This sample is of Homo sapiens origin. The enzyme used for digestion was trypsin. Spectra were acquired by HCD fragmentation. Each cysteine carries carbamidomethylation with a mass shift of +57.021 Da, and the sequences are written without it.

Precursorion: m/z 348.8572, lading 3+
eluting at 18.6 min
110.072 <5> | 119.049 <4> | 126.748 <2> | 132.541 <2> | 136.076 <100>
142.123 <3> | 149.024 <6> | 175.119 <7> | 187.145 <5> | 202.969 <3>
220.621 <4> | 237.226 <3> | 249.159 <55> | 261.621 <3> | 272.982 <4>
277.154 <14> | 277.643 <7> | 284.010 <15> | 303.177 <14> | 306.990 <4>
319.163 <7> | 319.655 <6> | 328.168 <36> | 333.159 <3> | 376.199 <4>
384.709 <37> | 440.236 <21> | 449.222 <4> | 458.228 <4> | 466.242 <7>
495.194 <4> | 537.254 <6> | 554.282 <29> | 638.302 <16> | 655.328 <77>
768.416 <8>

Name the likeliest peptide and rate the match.
LYLTNHQR (99%)

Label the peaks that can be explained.
H immonium 110.07, Y immonium 136.08, y1 175.12, y3^2+ 220.62, a2 249.16, b2 277.15, y4^2+ 277.64, y2 303.18, y5-H2O^2+ 319.16, y5-NH3^2+ 319.66, y5^2+ 328.17, y6-NH3^2+ 376.20, y6^2+ 384.71, y3 440.24, y7^2+ 466.24, y4-NH3 537.25, y4 554.28, y5-NH3 638.30, y5 655.33, y6 768.42

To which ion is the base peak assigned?
m/z 136.076 is Y immonium: the immonium ion of tyrosine.